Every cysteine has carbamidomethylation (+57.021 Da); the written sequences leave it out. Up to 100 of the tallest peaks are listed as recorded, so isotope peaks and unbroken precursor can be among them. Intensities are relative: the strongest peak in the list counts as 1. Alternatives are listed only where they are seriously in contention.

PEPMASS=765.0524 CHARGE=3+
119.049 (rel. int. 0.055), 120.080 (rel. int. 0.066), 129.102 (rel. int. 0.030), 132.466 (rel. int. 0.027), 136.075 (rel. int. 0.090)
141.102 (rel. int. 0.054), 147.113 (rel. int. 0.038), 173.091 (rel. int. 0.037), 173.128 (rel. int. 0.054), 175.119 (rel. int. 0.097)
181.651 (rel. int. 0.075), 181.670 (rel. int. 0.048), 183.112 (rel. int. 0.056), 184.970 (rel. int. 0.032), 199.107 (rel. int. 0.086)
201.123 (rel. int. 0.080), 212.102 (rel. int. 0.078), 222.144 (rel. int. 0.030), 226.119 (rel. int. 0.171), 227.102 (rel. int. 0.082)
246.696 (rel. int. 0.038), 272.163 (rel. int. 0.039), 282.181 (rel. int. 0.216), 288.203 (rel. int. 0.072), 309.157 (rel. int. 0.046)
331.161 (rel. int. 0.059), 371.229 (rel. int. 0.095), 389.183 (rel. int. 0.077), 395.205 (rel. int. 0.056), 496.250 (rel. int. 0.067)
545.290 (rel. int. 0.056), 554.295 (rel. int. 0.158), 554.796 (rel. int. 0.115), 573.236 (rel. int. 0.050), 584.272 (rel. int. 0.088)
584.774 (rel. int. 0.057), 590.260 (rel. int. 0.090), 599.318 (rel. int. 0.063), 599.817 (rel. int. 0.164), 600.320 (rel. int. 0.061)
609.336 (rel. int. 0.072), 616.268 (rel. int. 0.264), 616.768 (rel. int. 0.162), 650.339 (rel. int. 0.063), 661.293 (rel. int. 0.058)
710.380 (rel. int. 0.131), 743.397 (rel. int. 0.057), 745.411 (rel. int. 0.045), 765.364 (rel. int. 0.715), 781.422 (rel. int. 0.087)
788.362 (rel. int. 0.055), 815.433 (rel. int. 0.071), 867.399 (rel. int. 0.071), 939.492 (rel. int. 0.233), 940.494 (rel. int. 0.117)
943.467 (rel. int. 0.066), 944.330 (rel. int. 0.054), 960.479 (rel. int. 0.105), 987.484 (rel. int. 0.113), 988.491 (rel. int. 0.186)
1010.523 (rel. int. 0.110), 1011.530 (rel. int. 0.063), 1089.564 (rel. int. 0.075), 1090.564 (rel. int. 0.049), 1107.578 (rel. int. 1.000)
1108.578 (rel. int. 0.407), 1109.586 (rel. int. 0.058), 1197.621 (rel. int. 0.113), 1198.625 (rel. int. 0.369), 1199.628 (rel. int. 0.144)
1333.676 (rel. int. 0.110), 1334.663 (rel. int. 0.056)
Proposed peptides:
1) VTVAPQYSNPEPAGTATITGYR, probability 0.99
Modifications: none
Formula: C101H157N27O34
Monoisotopic mass: 2292.1386 Da
Precursor mass error: -1.4 ppm
Matched intensity: 54%
Protein match: Probable conserved lipoprotein LpqG (lpqG, I6X7X3)
Taxon: Mycobacterium tuberculosis
Stretches of unproven order: V1-T2, V3-A4, P5-N9, P10-E11, G14-T15, G20-Y21
Assigned peaks: 136.075 is imm Y | 173.091 is internal TA | 173.128 is a2 | 175.119 is y1 | 183.112 is b2-H2O | 199.107 is internal PE-CO | 201.123 is b2 | 212.102 is internal NP | 226.119 is internal PQ | 227.102 is internal PE | 282.181 is b3-H2O | 331.161 is internal GTAT | 371.229 is b4 | 389.183 is internal PQY | 395.205 is y3 | 496.250 is y4 | 545.290 is y11-H2O²⁺ | 554.295 is y11²⁺ | 554.796 is y11²⁺ iso1 | 590.260 is internal PQYSN | 609.336 is y5 | 710.380 is y6 | 781.422 is y7 | 939.492 is y9 | 940.494 is y9 iso1 | 960.479 is b9 | 1010.523 is y10 | 1011.530 is y10 iso1 | 1089.564 is y11-H2O | 1090.564 is y11-H2O iso1 | 1107.578 is y11 | 1108.578 is y11 iso1 | 1109.586 is y11 iso2 | 1333.676 is y13

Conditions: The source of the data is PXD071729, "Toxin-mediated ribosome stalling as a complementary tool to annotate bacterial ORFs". The specimen is from Mycobacterium tuberculosis H37Rv. Digestion was done with trypsin. The mass spectrometer used for acquisition was Orbitrap Eclipse.